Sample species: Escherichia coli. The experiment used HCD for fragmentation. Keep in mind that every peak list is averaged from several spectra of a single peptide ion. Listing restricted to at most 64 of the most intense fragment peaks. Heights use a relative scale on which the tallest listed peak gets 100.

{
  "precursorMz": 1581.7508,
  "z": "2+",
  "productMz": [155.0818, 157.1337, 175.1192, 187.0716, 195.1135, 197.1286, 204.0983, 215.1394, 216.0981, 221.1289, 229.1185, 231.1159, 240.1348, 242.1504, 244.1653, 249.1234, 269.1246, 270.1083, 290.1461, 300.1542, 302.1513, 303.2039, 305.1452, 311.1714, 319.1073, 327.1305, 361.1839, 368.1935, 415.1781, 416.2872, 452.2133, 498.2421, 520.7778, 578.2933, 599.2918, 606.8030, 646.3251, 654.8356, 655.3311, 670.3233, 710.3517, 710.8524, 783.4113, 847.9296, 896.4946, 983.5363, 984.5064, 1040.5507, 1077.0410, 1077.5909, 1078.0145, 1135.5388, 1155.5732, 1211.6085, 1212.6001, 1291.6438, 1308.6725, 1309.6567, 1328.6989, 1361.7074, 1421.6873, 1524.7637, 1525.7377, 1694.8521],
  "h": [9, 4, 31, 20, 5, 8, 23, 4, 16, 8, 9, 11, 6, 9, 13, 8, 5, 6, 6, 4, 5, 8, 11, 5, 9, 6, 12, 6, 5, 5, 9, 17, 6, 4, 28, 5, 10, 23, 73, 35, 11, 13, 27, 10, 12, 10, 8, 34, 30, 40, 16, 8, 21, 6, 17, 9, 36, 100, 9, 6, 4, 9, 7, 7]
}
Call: FTANSM[+15.9949]NC[+57.0215]LTEALGLSQPGNGSLLATHADR, good, 90%
Monoisotopic mass: 3161.4870 Da; Share of listed intensity explained: 33%; Bond coverage: 13 of 29; Source protein: Dihydroxy-acid dehydratase (ilvD, P05791); Location: 199-228; Organism: Escherichia coli; Order not fixed by the main ion series: F1-T2, A3-Q17, G19-N20
Fragment ions: {"y13": 1308.67, "y6": 670.32, "y10": 1040.55, "y1": 175.12, "y5": 599.29, "y7": 783.41, "y4": 498.24, "y8": 896.49, "y3": 361.18, "b2-H2O": 231.12, "y9": 983.54, "y13-NH3": 1291.64, "internal-ALG": 242.15, "b2": 249.12, "a2": 221.13, "y2": 290.15, "y12": 1211.61, "internal-PGN": 269.12, "b3-H2O": 302.15}